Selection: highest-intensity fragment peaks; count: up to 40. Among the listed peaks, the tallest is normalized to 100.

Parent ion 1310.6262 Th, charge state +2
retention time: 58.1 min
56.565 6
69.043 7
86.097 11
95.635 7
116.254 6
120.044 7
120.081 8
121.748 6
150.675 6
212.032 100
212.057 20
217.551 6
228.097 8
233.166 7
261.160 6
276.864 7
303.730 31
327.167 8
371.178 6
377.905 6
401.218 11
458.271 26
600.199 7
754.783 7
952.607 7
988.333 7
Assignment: FLSASVVATDTTTDFEGQEYPSVR (0.60) or anything else (0.40)
Measured neutral mass: 2619.238 Da
Matched peaks:
56.565 6 <n/a>
69.043 7 <n/a>
86.097 11 <immonium L/I>
95.635 7 <n/a>
116.254 6 <n/a>
120.044 7 <n/a>
120.081 8 <immonium F>
121.748 6 <n/a>
150.675 6 <n/a>
212.032 100 <n/a>
212.057 20 <n/a>
217.551 6 <n/a>
228.097 8 <n/a>
233.166 7 <a2>
261.160 6 <b2>
276.864 7 <n/a>
303.730 31 <n/a>
327.167 8 <n/a>
371.178 6 <n/a>
377.905 6 <n/a>
401.218 11 <b4-18>
458.271 26 <y4>
600.199 7 <n/a>
754.783 7 <n/a>
952.607 7 <n/a>
988.333 7 <n/a>

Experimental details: This sample is of Fructobacillus tropaeoli origin. Enzyme used for proteolysis: trypsin. Recorded with HCD fragmentation (instrument: Q Exactive HF).